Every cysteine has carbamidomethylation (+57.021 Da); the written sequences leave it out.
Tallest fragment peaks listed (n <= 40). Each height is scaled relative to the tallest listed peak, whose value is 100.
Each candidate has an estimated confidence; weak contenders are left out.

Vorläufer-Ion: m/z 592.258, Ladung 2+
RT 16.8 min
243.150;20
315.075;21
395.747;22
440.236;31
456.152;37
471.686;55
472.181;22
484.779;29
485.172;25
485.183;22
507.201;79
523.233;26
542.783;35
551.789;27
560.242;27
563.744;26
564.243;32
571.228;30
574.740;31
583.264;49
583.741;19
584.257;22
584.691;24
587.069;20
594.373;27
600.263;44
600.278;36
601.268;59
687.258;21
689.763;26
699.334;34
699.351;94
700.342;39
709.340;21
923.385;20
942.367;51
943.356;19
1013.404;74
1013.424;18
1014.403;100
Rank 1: GLAY(+79.97)VCHQR (almost certain, 99%)
Elemental formula: C47H75N16O16PS
Monoisotopic mass: 1182.5005 Da
Matched intensity: 38%
Backbone bonds with an ion: 6 of 8
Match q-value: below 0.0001
Precursor neutral mass: 1182.501 Da
Stretches of unproven order: H7-R9
Annotation: {"y3 +HQR": 440.236, "y4 +C": 600.263, "y5 +V": 699.334, "y6 +Y(+79.97)": 942.367, "y6^2": 471.686, "y7 +A": 1013.404, "y7^2": 507.201, "y8^2 +L": 563.744, "b4": 485.183, "b5 +V": 584.257, "precursor-18^2": 583.264, "precursor-17^2": 583.741, "y8^2+i": 564.243}

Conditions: The sample comes from Homo sapiens. Sample conditions: strain: HEK293T; material: cell lysate; extract: TiO2 phosphopeptide enrichment. Proteolysis was carried out with trypsin.